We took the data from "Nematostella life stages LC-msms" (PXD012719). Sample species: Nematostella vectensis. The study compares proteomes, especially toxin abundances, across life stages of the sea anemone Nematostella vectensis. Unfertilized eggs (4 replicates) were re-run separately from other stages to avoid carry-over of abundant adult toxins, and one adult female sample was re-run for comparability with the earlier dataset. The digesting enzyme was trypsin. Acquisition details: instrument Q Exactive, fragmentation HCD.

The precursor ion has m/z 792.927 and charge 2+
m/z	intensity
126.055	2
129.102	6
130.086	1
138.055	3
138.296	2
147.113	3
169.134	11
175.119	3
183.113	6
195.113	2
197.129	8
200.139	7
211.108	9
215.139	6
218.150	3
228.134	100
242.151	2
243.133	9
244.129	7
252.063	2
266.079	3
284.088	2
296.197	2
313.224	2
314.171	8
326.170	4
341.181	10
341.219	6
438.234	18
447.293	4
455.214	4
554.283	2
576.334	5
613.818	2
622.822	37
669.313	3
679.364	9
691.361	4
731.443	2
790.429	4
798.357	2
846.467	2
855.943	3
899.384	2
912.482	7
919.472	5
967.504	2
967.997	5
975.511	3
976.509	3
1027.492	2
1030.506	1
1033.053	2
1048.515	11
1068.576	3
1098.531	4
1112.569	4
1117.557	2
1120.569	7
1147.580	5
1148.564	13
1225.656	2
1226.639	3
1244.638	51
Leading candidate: LNIPVEEVDETKAK, probability 0.99
Modifications: none | Observed mass: 1583.839 Da | Order not fixed by the main ion series: L1-N2, T11-K12
Fragment matches:
126.055	2	?
129.102	6	y1-H2O
130.086	1	y1-NH3
138.055	3	?
138.296	2	?
147.113	3	y1
169.134	11	internal PV-CO
175.119	3	?
183.113	6	?
195.113	2	?
197.129	8	internal PV
200.139	7	a2
211.108	9	b2-NH3
215.139	6	?
218.150	3	y2
228.134	100	b2
242.151	2	?
243.133	9	?
244.129	7	?
252.063	2	?
266.079	3	?
284.088	2	?
296.197	2	?
313.224	2	a3
314.171	8	?
326.170	4	internal PVE
341.181	10	?
341.219	6	b3
438.234	18	?
447.293	4	y4
455.214	4	internal PVEE
554.283	2	internal PVEEV
576.334	5	y5
613.818	2	y11-H2O^2+
622.822	37	y11^2+
669.313	3	internal PVEEVD
679.364	9	y12^2+
691.361	4	y6
731.443	2	?
790.429	4	y7
798.357	2	?
846.467	2	?
855.943	3	?
899.384	2	?
912.482	7	?
919.472	5	y8
967.504	2	?
967.997	5	?
975.511	3	?
976.509	3	?
1027.492	2	?
1030.506	1	y9-H2O
1033.053	2	?
1048.515	11	y9
1068.576	3	?
1098.531	4	?
1112.569	4	?
1117.557	2	?
1120.569	7	?
1147.580	5	y10
1148.564	13	?
1225.656	2	?
1226.639	3	?
1244.638	51	y11